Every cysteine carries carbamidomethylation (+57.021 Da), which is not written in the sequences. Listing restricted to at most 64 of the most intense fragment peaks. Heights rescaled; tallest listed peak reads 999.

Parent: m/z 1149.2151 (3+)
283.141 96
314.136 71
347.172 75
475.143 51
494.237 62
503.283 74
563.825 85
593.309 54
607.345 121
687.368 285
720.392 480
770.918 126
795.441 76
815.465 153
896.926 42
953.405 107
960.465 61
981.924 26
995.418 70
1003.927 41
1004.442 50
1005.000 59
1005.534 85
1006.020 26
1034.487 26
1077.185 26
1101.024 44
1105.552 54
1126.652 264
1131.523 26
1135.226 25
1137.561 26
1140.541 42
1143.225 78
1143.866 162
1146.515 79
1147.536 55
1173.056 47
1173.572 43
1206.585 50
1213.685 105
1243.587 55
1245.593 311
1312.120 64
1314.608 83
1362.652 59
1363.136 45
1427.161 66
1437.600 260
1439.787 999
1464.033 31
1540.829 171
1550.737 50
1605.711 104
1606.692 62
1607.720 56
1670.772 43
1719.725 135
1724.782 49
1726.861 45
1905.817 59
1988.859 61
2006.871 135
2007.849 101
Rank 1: not identified
Neutral mass: 3444.623 Da

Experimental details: Sampled organism(s): Mus musculus. Conditions of this sample: material: primary hepatocytes; genotype: liver-specific Cluh knockout. Digest: trypsin. The instrument was Q Exactive, and the fragmentation method was HCD.